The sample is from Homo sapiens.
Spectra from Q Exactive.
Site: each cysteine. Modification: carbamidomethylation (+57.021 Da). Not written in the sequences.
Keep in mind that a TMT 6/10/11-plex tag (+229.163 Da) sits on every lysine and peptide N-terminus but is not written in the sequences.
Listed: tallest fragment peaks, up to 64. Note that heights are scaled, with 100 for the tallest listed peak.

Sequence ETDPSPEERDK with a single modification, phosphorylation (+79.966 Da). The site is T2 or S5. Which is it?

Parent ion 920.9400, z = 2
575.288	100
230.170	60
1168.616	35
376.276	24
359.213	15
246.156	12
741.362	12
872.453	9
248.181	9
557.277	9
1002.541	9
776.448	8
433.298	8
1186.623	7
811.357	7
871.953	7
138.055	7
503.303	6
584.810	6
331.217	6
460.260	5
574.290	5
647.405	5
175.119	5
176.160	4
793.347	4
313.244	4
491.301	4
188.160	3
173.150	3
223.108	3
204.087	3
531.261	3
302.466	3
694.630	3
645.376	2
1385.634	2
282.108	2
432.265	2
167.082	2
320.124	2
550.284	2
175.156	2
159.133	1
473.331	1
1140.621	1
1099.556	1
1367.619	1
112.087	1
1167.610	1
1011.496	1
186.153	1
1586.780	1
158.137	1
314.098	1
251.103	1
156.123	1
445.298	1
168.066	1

b2 at 460.260 and b3 at 575.288: consistent with S5, not with T2. S5 bears the modification, and the peptide is ETDPS[Phospho]PEERDK.

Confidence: secure, 99%
Assigned peaks: 112.087 (R-NH3 immonium), 230.170 (cleaved tag), 331.217 (a1), 359.213 (b1), 376.276 (y1), 432.265 (a2), 460.260 (b2), 491.301 (y2), 557.277 (b3-H2O), 575.288 (b3), 584.810 (y8-H3PO4++), 647.405 (y3), 741.362 (b5-H3PO4), 776.448 (y4), 871.953 (parent-H3PO4++), 872.453 (parent-H3PO4++ isotope), 1002.541 (y6), 1168.616 (y8-H3PO4), 1367.619 (b10-H3PO4)